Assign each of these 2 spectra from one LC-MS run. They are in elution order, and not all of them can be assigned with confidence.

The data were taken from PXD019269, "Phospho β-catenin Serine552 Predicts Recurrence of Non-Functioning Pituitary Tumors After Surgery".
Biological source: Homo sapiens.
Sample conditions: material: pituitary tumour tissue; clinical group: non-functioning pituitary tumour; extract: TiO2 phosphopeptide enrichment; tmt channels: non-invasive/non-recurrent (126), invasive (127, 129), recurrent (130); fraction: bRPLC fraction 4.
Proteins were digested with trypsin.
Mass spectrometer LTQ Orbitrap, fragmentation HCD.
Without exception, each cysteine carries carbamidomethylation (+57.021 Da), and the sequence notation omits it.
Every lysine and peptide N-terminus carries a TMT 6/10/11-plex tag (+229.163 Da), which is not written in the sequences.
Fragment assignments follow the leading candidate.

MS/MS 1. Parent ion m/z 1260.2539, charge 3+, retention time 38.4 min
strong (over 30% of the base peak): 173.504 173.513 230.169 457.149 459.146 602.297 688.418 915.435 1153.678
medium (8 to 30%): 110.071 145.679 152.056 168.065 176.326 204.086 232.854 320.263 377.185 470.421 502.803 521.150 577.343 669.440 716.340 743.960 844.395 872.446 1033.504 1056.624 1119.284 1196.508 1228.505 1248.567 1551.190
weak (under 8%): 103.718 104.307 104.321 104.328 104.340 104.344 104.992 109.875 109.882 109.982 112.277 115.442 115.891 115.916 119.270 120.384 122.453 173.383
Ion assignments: 688.418 y4, 1056.624 y8, 1153.678 y9 +P, 577.343 y9(2+), 602.297 b4, 716.340 b5 +N, 844.395 b6 +Q, 915.435 b7 +A, 110.071 H immonium, 230.169 intact tag
Best hit: AEGN[Deamidated]NQAPGEEEEEEEEATNTHPPASLPSQK
Assignment confidence: toss-up, 55%
Observed mass: 3777.740 Da

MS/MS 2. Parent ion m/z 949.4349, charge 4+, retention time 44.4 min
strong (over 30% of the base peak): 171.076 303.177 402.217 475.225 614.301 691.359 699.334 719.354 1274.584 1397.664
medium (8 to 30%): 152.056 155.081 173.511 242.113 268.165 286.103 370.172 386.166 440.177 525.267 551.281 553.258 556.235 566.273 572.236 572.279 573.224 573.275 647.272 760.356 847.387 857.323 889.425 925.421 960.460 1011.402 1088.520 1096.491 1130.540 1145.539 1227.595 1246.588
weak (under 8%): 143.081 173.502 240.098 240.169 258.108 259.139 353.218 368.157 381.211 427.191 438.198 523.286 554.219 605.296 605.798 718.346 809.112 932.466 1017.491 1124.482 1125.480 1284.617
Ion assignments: 303.177 y2 +QR, 475.225 y4 +GD, 647.272 y6 +GD, 760.356 y7 +I, 847.387 y8 +S, 1017.491 y10 +GL, 1130.540 y11 +P[Oxidation], 1227.595 y12 +P, 614.301 y12(2+), 1284.617 y13 +G, 1397.664 y14 +P[Oxidation], 699.334 y14(2+), 402.217 b2 +GD, 719.354 b5 +P[Oxidation]GF, 889.425 b7 +P[Oxidation]G, 960.460 b8 +A, 1088.520 b9 +Q, 1145.539 b10 +G, 1274.584 b11 +E, 572.236 y5-H2O, 573.224 y5-NH3, 605.296 y12-H2O(2+), 691.359 a5, 932.466 a8, 1246.588 a11, 143.081 internal P[Oxidation]G-CO, 155.081 internal PG, 171.076 internal P[Oxidation]G, 240.098 internal P[Oxidation]GS-H2O, 242.113 internal P[Oxidation]GA, 258.108 internal P[Oxidation]GS, 286.103 internal DP[Oxidation]G, 370.172 internal P[Oxidation]GAQ, 381.211 internal LP[Oxidation]GP, 386.166 internal AQGE, 427.191 internal P[Oxidation]GAQG, 438.198 internal P[Oxidation]GPP[Oxidation]G, 440.177 internal PGDP[Oxidation]G, 551.281 internal P[Oxidation]GLP[Oxidation]GP, 553.258 internal PGDP[Oxidation]GL, 556.235 internal P[Oxidation]GAQGE
Best hit: GDP[Oxidation]GFP[Oxidation]GAQGEP[Oxidation]GSQGEPGDP[Oxidation]GLP[Oxidation]GPP[Oxidation]GLSIGDGDQR
Assignment confidence: long shot, 25%
Other possibilities: GDP[Oxidation]GFP[Oxidation]GAQGEPGSQGEP[Oxidation]GDP[Oxidation]GLP[Oxidation]GPP[Oxidation]GLSIGDGDQR [long shot, 25%]; GDP[Oxidation]GFP[Oxidation]GAQGEP[Oxidation]GSQGEP[Oxidation]GDPGLP[Oxidation]GPP[Oxidation]GLSIGDGDQR [long shot, 25%]
The fragments leave the site open.
Observed mass: 3793.710 Da